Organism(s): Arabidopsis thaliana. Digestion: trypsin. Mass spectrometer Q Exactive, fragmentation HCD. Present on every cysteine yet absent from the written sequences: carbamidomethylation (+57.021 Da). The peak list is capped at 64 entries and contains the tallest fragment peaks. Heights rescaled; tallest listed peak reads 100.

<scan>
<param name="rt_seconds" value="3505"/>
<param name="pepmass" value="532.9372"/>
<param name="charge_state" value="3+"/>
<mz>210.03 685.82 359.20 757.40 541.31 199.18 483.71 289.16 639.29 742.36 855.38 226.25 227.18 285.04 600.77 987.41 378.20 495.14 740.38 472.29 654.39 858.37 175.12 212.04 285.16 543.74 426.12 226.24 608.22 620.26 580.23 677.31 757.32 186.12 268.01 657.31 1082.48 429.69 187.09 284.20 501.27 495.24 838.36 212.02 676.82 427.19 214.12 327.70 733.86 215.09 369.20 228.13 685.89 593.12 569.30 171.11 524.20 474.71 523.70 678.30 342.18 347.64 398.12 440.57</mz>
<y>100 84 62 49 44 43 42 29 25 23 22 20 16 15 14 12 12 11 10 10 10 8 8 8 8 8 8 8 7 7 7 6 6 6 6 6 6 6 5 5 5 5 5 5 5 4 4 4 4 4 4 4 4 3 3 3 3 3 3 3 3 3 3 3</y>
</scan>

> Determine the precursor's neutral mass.
Evaluating 3 × (m/z − 1.00728) gives 1595.790 Da.

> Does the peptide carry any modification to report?
Yes, this peptide has deamidation on N12.

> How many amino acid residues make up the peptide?
Length: 14 residues.

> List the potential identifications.
ILGLNVETHSEN[Deamidated]NR (prob. 90%); else ILGLNVETHSENN[Deamidated]R (prob. 5%)

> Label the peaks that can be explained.
y(1) at 175.12, a(2) at 199.18, b(2) at 227.18, b(3) at 284.20, GLN internal at 285.16, y(2) at 289.16, y(7) 2+ at 429.69, y(13) 3+ at 495.24, y(9) 2+ at 543.74, y(10) 2+ at 600.77, y(5) at 620.26, y(11) 2+ at 657.31, y(12)-H2O 2+ at 676.82, y(12)-NH3 2+ at 677.31, y(12) 2+ at 685.82, y(13) 2+ at 742.36, y(6) at 757.32, y(7) at 858.37, y(8) at 987.41